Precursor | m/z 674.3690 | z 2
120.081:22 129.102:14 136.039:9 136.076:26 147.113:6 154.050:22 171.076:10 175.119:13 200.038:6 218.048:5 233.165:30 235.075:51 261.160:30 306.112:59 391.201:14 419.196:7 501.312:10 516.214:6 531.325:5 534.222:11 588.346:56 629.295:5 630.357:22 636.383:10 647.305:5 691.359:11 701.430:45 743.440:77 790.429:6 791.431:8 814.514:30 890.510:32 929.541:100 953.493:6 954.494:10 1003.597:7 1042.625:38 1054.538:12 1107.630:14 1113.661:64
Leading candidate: SM[Oxidation]AIDLLGTIAAR
Match confidence: 0.99
Alternative assignments: none
Precursor error: +0.5 ppm
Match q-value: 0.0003
Precursor neutral mass: 1346.723 Da
Peak identities: [(171.076, "b2-CH4SO"), (175.119, "y1"), (235.075, "b2"), (306.112, "b3"), (391.201, "a4"), (419.196, "b4"), (516.214, "b5-H2O"), (531.325, "y5"), (534.222, "b5"), (588.346, "y6"), (629.295, "b6-H2O"), (647.305, "b6"), (701.430, "y7"), (814.514, "y8"), (929.541, "y9"), (1042.625, "y10"), (1113.661, "y11")]

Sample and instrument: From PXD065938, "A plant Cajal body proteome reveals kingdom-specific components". Derived from Nicotiana benthamiana. Sample conditions: material: leaf nuclear fractions and isolated Cajal bodies; extract: fluorescence-activated sorted nuclei and particles, crosslink reversed; method: label-free, Orbitrap Exploris 480, top20 HCD; pooled peak list. The protease here was trypsin. These are deconvoluted peaks, so an ion of higher charge, the precursor included, can appear at its 1+ m/z.